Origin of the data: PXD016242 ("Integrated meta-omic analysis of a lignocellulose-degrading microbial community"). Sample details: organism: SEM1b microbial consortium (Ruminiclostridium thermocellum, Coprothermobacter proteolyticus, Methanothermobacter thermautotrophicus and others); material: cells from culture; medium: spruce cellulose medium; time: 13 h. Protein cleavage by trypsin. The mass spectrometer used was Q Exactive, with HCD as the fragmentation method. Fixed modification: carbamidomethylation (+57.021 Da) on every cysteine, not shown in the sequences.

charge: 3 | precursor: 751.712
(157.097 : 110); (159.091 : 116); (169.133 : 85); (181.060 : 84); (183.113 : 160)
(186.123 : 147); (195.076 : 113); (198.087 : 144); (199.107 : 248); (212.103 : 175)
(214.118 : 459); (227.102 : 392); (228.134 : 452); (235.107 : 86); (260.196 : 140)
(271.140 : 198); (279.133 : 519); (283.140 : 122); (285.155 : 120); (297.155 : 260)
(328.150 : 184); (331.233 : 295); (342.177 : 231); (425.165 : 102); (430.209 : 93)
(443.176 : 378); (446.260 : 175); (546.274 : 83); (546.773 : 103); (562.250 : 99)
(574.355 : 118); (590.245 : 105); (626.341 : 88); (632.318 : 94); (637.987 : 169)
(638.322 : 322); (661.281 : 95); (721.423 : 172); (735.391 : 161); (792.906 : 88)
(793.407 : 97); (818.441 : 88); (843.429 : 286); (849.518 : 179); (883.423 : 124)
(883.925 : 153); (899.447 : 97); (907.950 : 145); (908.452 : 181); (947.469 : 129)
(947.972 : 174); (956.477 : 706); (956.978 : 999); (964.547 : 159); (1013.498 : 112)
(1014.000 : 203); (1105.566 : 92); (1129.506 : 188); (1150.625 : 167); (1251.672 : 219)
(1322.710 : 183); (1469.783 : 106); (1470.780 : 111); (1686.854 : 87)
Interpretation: AGVNPETDFATWDKFKDALK
Confidence in the match: high
Modified residues: none | Matched intensity: 59% | Bond coverage: 16 of 19 | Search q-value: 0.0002 | Protein match: Extracellular solute-binding protein family 1 (Cthe_1020, A3DE73) | Observed mass: 2252.114 Da
Marked peaks:
- 956.978: y16++ iso1
- 956.477: y16++
- 228.134: b3
- 443.176: int. PETD
- 331.233: y3
- 843.429: y14++
- 342.177: b4
- 1251.672: y10
- 1014.000: y17++ iso1
- 271.140: int. GVN
- 328.150: int. PET
- 1322.710: y11
- 908.452: y15++ iso1
- 849.518: y7
- 446.260: y4
- 947.972: y16-NH3++
- 721.423: y6
- 1150.625: y9
- 735.391: y12++
- 964.547: y8
- 907.950: y15++
- 260.196: y2
- 947.469: y16-H2O++
- 574.355: y5
- 159.091: imm(W)
- 1013.498: y17++
- 1470.780: y12 iso1
- 1469.783: y12
- 590.245: int. PETDF
- 793.407: y13++ iso1
- 661.281: int. PETDFA
- 430.209: int. WDK
- 792.906: y13++
- 626.341: y10++